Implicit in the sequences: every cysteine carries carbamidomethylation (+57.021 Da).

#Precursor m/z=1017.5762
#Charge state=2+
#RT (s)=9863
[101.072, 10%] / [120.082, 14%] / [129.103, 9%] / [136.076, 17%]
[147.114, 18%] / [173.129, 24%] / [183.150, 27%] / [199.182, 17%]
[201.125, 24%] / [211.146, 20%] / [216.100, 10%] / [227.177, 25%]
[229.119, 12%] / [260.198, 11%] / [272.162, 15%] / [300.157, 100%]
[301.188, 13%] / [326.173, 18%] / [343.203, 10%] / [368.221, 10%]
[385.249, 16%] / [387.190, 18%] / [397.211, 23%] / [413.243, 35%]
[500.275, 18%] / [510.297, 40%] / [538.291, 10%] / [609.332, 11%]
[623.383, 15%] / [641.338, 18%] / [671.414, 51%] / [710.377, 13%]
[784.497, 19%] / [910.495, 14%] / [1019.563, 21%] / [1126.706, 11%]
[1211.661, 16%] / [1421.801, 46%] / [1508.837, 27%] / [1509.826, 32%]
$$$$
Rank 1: ADILLSPITSLSLTAYDIK, probability 0.99
Modifications: none; Error: +4.0 ppm; From protein: Peroxisome biogenesis protein (CAALFM_C200190CA, Q5ACV4); Position in protein: 160-178; Protein's organism: Candida albicans; Residues whose order the peaks leave open: A1-I3, P7-I8, T9-L11, S12-L13, Y16-D17
Explained peaks:
147.114: y1
260.198: y2
538.291: y4
609.332: y5
710.377: y6
910.495: y8
1211.661: y11
1421.801: y13
1508.837: y14
300.157: b3
413.243: b4
129.103: y1-H2O
272.162: a3
385.249: a4
136.076: Y immonium

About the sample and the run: Species sampled: Candida albicans. Sample details: material: isolated mitochondria; extract: FASP trypsin digest. Digestion protease: trypsin. Acquired on LTQ Orbitrap Elite with HCD.